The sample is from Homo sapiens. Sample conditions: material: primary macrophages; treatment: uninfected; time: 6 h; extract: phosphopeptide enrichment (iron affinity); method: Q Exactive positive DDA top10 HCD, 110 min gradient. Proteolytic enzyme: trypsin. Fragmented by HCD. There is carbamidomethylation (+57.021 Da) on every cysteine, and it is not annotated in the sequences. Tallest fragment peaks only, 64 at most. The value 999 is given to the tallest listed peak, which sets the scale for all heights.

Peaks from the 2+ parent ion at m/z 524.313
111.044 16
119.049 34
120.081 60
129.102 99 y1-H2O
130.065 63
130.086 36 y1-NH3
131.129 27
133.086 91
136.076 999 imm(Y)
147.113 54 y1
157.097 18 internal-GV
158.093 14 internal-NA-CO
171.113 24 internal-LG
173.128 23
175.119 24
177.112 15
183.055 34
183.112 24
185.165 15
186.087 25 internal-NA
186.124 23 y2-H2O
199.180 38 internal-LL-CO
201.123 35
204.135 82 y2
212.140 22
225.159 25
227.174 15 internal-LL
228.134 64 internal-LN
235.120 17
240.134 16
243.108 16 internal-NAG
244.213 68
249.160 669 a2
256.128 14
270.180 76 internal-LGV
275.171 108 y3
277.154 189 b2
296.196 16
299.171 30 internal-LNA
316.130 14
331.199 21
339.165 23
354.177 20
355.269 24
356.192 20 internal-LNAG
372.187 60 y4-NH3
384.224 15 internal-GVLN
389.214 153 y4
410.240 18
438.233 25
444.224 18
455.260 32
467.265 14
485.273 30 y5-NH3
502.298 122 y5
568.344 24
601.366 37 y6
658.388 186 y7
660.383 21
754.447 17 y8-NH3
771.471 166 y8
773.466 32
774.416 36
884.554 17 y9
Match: YLLGVLNAGK
Reliability: 99%
Formula: C49H82N12O13; Monoisotopic mass: 1046.6124 Da; Share of listed intensity explained: 78%; Backbone bonds with an ion: 9 of 9; Source protein: T-cell surface glycoprotein CD1b (CD1B, P29016); Location: 187-196; Organism: Homo sapiens; Stretches of unproven order: none